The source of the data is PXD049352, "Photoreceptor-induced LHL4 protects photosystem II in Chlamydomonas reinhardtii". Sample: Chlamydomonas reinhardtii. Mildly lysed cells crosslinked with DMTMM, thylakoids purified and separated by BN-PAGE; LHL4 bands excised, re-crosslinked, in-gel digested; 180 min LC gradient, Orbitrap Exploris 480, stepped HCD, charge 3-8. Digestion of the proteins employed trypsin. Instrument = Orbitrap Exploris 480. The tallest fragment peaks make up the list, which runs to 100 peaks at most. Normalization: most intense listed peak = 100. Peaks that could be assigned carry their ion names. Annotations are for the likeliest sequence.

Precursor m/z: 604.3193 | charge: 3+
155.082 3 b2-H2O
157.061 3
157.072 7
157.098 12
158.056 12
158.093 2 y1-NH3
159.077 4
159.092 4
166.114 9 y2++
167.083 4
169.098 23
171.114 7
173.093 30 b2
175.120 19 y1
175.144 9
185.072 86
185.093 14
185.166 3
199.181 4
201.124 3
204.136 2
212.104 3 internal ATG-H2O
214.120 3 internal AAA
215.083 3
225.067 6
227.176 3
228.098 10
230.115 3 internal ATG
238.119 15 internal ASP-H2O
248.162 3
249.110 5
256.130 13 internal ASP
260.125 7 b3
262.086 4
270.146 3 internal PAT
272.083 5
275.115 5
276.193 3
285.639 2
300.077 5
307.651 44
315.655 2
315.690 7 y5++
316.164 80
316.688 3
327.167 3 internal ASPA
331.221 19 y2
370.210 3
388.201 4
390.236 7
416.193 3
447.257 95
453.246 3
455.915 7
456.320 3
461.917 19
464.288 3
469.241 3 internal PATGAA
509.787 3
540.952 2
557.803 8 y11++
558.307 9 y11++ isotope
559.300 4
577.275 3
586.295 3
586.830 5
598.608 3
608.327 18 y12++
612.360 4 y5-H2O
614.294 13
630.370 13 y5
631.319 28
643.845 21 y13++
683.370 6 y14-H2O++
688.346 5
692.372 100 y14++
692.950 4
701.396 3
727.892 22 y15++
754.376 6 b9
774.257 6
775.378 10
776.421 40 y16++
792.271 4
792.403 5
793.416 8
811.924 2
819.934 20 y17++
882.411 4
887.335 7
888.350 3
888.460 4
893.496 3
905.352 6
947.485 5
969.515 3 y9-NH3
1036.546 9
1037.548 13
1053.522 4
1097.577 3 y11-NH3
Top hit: TASPAPATGAAAVDALDRR
Probability correct: 99%
Alternative assignments: none
Precursor mass error: +1.5 ppm; Matched intensity: 37%; Backbone bonds with an ion: 11 of 18; Precursor neutral mass: 1809.936 Da; Order not shown by the fragments: T1-A2, A10-D14, A15-D17